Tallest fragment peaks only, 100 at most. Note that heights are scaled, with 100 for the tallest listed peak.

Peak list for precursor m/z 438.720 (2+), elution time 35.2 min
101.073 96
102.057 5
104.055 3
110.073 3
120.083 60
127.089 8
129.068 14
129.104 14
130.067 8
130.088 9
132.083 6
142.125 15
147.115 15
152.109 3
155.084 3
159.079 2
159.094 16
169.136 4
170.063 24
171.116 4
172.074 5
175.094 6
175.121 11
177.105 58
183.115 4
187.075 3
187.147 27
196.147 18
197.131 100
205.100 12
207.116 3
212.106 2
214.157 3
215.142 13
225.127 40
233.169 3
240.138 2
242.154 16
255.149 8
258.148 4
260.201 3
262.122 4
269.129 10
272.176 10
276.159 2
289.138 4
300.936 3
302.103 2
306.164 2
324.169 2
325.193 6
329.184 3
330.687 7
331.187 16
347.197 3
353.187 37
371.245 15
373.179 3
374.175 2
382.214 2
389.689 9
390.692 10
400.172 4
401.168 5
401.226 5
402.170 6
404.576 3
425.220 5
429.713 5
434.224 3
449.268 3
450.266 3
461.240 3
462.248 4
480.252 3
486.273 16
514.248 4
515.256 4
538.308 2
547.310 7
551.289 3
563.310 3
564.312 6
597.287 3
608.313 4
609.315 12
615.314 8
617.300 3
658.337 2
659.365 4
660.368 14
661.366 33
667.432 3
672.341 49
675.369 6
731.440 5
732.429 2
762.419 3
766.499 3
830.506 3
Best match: GFGEDVPR
Conf.: 99%
Modified residues: none | Elemental formula: C38H57N11O13 | Theoretical neutral mass: 875.4137 Da | Bond coverage: 6 of 7 | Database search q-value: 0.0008 | From protein: Phosphoglycerate kinase (pgk, A0A1D2KJJ8) | Location: 271-278 | Protein's organism: Brochothrix thermosphacta | Termini: one end was not made by the enzyme | Order not shown by the fragments: G1-F2
Fragment assignments:
120.083  Imm-F
177.105  a2
672.341  y6
486.273  y4
371.245  y3
205.100  b2
175.121  y1
272.176  y2
255.149  y2-NH3
615.314  y5
102.057  Imm-E
429.713  precursor-H2O 2+
262.122  b3
302.103  GED internal

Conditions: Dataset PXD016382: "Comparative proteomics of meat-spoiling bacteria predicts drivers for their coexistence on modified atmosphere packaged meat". Experimental condition: material: bacterial cells; medium: meat simulation medium; time: exponential growth phase. Digestion of the proteins employed trypsin. MS2 spectra: HCD, acquired on Q Exactive HF-X.